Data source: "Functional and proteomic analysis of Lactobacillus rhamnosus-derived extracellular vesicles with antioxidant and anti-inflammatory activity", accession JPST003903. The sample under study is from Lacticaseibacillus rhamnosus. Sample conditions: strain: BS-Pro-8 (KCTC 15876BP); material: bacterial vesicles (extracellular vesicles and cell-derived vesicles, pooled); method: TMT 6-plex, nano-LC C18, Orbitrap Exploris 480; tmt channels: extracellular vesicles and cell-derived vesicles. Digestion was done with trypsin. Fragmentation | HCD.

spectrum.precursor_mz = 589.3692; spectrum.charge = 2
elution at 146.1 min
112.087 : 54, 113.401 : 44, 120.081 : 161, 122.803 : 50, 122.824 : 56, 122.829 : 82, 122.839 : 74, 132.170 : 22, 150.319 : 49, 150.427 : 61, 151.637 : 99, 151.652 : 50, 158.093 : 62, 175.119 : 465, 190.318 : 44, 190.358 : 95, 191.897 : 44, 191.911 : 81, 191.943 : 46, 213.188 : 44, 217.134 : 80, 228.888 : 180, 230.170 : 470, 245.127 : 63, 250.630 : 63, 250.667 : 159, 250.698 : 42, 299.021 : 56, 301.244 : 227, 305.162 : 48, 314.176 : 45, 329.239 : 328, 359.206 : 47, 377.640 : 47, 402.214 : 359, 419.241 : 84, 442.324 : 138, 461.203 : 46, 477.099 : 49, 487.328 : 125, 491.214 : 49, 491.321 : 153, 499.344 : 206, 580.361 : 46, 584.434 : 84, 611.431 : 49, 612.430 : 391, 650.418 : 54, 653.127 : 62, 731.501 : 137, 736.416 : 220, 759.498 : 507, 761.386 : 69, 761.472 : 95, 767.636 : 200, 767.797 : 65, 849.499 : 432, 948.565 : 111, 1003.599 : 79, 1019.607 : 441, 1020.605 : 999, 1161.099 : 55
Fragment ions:
imm(R-NH3)	112.087
imm(F)	120.081
y1-NH3	158.093
y1	175.119
internal FP-CO	217.134
cleaved tag	230.170
internal FP	245.127
a1	301.244
y2-NH3	305.162
b1	329.239
y3-NH3	402.214
y3	419.241
b2	442.324
b3	499.344
precursor-H2O++	580.361
a4	584.434
b4	612.430
a5	731.501
y6	736.416
b5	759.498
y7	849.499
Best hit: [+229.1629]-VLGLFPFR
Assignment confidence: 99%
PTMs: a TMT 6/10/11-plex tag on the N-terminus
Share of listed intensity explained: 52%
Source protein: Protein translocase subunit SecA (secA, A0AAP8J252)